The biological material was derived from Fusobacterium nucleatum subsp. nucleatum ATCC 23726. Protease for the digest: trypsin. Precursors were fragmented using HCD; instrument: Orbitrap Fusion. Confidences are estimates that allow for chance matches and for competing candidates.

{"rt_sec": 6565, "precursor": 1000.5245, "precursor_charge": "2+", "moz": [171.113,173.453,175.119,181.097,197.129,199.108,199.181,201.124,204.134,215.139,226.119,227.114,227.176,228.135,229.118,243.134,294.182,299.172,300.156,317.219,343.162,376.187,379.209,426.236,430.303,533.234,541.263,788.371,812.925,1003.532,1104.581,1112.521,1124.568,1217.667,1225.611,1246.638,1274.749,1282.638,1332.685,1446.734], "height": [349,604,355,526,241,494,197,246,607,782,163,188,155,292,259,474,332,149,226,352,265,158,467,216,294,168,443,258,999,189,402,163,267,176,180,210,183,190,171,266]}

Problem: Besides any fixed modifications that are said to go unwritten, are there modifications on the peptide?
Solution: Nope.

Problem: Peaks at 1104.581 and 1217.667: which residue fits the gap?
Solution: Gap of 113.086 observed, consistent with residue mass 113.084 for leucine or isoleucine (L/I).

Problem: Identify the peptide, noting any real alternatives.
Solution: EIPTINDITDEDTLLIGK
Match probability: 0.99

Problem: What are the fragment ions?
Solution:
  204.134 y2
  215.139 a2
  243.134 b2
  317.219 y3
  343.162 internal IND
  426.236 internal PTIN
  430.303 y4
  541.263 internal PTIND
  1003.532 y9
  1104.581 y10
  1217.667 y11
  1332.685 y12
  1446.734 y13

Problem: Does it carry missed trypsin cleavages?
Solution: No.

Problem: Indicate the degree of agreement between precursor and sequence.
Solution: Using the theoretical m/z of 1000.5253, one obtains an error of -0.8 ppm.

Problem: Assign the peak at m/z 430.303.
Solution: That peak, m/z 430.303, is y4: the last 4 residues (LIGK), charge 1+.

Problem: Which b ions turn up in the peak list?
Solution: b2.